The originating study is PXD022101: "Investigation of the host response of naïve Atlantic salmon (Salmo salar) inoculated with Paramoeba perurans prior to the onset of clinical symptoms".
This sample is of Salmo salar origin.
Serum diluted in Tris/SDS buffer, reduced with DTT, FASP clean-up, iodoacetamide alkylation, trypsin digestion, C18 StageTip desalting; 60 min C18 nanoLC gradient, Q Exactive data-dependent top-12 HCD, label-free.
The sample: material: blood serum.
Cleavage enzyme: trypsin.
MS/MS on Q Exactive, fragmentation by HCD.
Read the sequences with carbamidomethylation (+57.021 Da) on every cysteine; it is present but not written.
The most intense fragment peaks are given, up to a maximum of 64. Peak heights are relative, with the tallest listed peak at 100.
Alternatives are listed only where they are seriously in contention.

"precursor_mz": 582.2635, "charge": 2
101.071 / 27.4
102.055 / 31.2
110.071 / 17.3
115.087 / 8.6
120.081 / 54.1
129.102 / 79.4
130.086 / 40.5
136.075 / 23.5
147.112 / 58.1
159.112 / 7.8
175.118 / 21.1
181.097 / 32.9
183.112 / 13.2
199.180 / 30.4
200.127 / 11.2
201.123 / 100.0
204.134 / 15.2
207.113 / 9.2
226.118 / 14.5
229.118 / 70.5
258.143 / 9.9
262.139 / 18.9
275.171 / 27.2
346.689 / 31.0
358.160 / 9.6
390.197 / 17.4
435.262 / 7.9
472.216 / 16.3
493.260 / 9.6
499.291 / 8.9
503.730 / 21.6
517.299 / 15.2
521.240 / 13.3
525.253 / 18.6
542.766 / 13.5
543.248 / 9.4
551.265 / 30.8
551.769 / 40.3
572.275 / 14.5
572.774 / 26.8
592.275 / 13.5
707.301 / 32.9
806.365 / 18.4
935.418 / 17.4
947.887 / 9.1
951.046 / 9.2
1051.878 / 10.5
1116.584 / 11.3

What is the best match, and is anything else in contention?
VEEVDAMDAGK
Probability correct: 99%

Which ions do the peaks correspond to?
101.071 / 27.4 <?>
102.055 / 31.2 <immonium E>
110.071 / 17.3 <?>
115.087 / 8.6 <?>
120.081 / 54.1 <?>
129.102 / 79.4 <y1-H2O>
130.086 / 40.5 <y1-NH3>
136.075 / 23.5 <?>
147.112 / 58.1 <y1>
159.112 / 7.8 <?>
175.118 / 21.1 <?>
181.097 / 32.9 <?>
183.112 / 13.2 <?>
199.180 / 30.4 <?>
200.127 / 11.2 <?>
201.123 / 100.0 <a2>
204.134 / 15.2 <y2>
207.113 / 9.2 <?>
226.118 / 14.5 <?>
229.118 / 70.5 <b2>
258.143 / 9.9 <y3-NH3>
262.139 / 18.9 <?>
275.171 / 27.2 <y3>
346.689 / 31.0 <?>
358.160 / 9.6 <b3>
390.197 / 17.4 <y4>
435.262 / 7.9 <?>
472.216 / 16.3 <?>
493.260 / 9.6 <?>
499.291 / 8.9 <?>
503.730 / 21.6 <?>
517.299 / 15.2 <?>
521.240 / 13.3 <y5>
525.253 / 18.6 <?>
542.766 / 13.5 <?>
543.248 / 9.4 <?>
551.265 / 30.8 <?>
551.769 / 40.3 <?>
572.275 / 14.5 <?>
572.774 / 26.8 <?>
592.275 / 13.5 <y6>
707.301 / 32.9 <y7>
806.365 / 18.4 <y8>
935.418 / 17.4 <y9>
947.887 / 9.1 <?>
951.046 / 9.2 <?>
1051.878 / 10.5 <?>
1116.584 / 11.3 <?>

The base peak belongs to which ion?
Ion: a2. m/z: 201.123. Corresponds to the first 2 residues (VE), charge 1+, minus CO.

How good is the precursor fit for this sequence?
A theoretical m/z of 582.2661 puts the error at -4.4 ppm.

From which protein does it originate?
Alpha-1,4 glucan phosphorylase (pygma, B5DG55), residues 716 to 726.